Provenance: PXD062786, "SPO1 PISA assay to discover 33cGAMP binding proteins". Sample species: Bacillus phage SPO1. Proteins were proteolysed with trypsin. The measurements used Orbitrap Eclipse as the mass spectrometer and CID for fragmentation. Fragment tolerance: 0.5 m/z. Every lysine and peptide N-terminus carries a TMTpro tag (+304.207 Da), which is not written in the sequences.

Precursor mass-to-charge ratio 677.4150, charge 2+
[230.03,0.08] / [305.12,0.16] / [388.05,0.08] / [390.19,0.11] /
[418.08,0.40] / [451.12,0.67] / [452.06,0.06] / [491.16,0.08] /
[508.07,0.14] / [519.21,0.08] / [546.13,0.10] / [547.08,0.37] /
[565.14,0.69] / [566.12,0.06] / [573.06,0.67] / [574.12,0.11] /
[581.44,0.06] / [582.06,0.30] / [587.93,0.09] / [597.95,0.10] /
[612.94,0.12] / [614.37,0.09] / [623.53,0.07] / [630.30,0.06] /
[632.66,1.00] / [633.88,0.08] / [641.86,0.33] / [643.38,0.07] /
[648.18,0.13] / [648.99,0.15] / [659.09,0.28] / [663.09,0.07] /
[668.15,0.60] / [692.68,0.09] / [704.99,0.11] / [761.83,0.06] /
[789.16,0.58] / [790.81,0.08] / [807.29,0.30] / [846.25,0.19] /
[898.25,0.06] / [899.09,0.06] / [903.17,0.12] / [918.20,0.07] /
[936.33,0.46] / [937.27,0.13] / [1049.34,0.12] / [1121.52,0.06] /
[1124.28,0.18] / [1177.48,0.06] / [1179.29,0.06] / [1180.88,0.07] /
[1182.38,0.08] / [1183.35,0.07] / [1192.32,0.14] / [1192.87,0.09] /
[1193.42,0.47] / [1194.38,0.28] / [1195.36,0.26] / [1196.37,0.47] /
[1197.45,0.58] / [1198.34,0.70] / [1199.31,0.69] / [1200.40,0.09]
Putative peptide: LEELGGK
Confidence: probable
Other candidates: nothing close
Chemical formula: C48[13C]14H106N10[15N]4O18
Calculated mass: 1352.8161 Da
Cleavages seen: 5 of 6
Peak identities:
y3: 565.14
y1: 451.12
precursor-H2O(2+): 668.15
b4: 789.16
y6: 936.33
b1: 418.08
b2: 547.08
y5: 807.29
b5: 846.25
y2: 508.07
y6 M+1: 937.27
a3: 648.18
b6: 903.17
a1: 390.19
y2-NH3: 491.16
a2: 519.21
y6-H2O: 918.20
y1 M+1: 452.06
y3 M+1: 566.12